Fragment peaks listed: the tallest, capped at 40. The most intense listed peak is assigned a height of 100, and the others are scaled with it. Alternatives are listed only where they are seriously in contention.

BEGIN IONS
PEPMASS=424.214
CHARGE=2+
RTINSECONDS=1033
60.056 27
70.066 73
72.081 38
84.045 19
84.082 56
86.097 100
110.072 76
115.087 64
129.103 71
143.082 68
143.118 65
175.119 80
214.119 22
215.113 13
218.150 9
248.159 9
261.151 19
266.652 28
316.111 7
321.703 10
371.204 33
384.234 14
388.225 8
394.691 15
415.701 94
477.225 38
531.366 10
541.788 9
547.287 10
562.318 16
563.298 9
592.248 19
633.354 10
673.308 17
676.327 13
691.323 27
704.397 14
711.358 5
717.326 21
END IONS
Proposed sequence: RVDNMGR 95%
Modified residues: none
Elemental formula: C32H58N14O11S
Theoretical neutral mass: 846.4130 Da
Explained intensity: 29%
Taxon: Mus musculus
Stretches of unproven order: N4-G6
Assignments:
m/z 72.081: Imm-V
m/z 175.119: y1
m/z 215.113: y2-NH3
m/z 371.204: b3
m/z 415.701: prec-NH3(2+)
m/z 477.225: y4
m/z 592.248: y5
m/z 673.308: b6
m/z 691.323: y6

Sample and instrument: Organism: Mus musculus. Experimental condition: material: nuclear extract; extract: GFP-trap immunoprecipitate. Cleavage enzyme: trypsin. Data were collected with HCD fragmentation on Q Exactive HF-X.